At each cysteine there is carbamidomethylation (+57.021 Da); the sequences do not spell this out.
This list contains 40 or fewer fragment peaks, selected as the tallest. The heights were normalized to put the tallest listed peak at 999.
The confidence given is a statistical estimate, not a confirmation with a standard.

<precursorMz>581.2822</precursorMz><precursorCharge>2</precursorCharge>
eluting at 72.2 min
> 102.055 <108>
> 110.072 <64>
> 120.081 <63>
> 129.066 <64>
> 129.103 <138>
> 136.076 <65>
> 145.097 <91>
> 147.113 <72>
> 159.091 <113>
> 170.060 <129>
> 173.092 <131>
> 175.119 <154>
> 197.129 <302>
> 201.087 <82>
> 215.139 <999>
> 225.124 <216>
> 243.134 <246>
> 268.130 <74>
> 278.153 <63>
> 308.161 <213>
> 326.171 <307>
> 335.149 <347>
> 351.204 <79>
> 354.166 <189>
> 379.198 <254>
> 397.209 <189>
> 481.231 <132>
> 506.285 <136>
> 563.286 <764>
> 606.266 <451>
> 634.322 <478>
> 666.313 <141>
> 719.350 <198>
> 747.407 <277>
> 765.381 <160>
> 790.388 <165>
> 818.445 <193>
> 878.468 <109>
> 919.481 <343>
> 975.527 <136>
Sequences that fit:
1. ELEALGVDCR, 99%
Formula: C47H80N14O18S | Theoretical neutral mass: 1160.5496 Da | Cleavages seen: 6 of 9 | Protein match: Dehydrogenase/reductase SDR family member 6 (DPMN_040929, A0A9D4CWX6) | Order taken from the database: E1-L2, G6-D8
Peak identities: 175.119 [y1], 335.149 [y2], 606.266 [y5], 719.350 [y6], 790.388 [y7], 243.134 [b2], 225.124 [b2-18], 354.166 [b3-18], 102.055 [a1], 215.139 [a2]
Apparently also in the isolation window: EITALAPSTMK/2 at m/z 581.31, with 147.113 [y1], 278.153 [y2], 379.198 [y3], 563.286 [y5], 634.322 [y6], 747.407 [y7], 818.445 [y8]

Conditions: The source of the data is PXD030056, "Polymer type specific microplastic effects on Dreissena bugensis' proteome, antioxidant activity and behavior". In terms of species, the sample is from Dreissena rostriformis bugensis. The digestion used trypsin. Spectra were acquired on Q Exactive HF-X.